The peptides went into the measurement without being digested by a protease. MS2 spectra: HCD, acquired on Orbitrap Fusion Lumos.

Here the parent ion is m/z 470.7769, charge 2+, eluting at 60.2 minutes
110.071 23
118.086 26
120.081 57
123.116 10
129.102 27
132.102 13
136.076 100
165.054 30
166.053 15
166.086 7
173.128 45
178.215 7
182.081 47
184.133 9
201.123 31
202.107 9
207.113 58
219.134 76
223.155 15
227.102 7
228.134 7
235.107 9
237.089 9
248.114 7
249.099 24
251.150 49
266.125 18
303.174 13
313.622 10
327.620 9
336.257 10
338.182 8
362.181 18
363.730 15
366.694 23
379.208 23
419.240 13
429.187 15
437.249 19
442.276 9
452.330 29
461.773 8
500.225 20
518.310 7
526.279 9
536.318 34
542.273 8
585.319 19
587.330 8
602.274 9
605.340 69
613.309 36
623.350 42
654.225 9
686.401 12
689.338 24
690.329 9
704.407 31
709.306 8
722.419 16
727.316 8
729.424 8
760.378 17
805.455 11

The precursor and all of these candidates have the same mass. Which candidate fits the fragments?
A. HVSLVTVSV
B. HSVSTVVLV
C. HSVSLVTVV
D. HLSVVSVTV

D
The b and y ions that match come to 4 for A, 1 for B, 2 for C and 8 for D.

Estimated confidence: 0.99
What each peak is: 110.071: immonium H | 118.086: y1 | 201.123: y2-H2O | 219.134: y2 | 223.155: a2 | 251.150: b2 | 303.174: b6-H2O²⁺ | 338.182: b3 | 419.240: b4-H2O | 437.249: b4 | 461.773: parent-H2O²⁺ | 518.310: b5-H2O | 536.318: b5 | 605.340: b6-H2O | 623.350: b6 | 704.407: b7-H2O | 722.419: b7 | 805.455: b8-H2O